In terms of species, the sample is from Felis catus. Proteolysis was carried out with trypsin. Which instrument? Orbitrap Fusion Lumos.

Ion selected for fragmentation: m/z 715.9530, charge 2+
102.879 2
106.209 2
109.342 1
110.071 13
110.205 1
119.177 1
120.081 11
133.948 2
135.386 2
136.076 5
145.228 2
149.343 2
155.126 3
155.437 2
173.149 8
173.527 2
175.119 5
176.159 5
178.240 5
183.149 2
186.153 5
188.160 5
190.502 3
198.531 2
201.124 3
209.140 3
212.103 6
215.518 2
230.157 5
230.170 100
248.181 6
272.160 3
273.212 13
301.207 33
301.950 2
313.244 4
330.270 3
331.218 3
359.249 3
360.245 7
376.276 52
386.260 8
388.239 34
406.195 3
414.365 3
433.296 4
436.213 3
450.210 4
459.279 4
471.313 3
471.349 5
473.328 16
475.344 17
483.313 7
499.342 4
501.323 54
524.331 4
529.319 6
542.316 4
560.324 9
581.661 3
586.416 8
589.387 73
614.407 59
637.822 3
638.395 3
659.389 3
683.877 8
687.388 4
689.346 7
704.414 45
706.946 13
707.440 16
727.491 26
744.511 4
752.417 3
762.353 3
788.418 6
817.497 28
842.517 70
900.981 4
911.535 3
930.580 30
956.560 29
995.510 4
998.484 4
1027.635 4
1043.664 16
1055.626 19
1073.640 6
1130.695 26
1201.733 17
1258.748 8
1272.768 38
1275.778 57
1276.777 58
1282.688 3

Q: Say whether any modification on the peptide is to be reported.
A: Yes. Reportable: a TMT 6/10/11-plex tag on the N-terminus and a TMT 6/10/11-plex tag on K9.

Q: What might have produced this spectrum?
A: [TMT6plex]-ASLLIDNVK[TMT6plex]
Reliability: 99%
Close rivals: none in contention

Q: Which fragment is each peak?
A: 376.276 is y1 | 475.344 is y2 | 589.387 is y3 | 704.414 is y4 | 817.497 is y5 | 930.580 is y6 | 1043.664 is y7 | 1130.695 is y8 | 301.207 is b1 | 388.239 is b2 | 501.323 is b3 | 614.407 is b4 | 727.491 is b5 | 842.517 is b6 | 956.560 is b7 | 1055.626 is b8 | 359.249 is y1-NH3 | 687.388 is y4-NH3 | 483.313 is b3-H2O | 273.212 is a1 | 360.245 is a2 | 473.328 is a3 | 586.416 is a4 | 1027.635 is a8 | 706.946 is precursor-H2O^2 | 707.440 is precursor-NH3^2 | 201.124 is internal SL | 230.170 is whole tag

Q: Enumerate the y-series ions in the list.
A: y1, y2, y3, y4, y5, y6, y7 and y8.

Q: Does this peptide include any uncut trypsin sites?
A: There are none.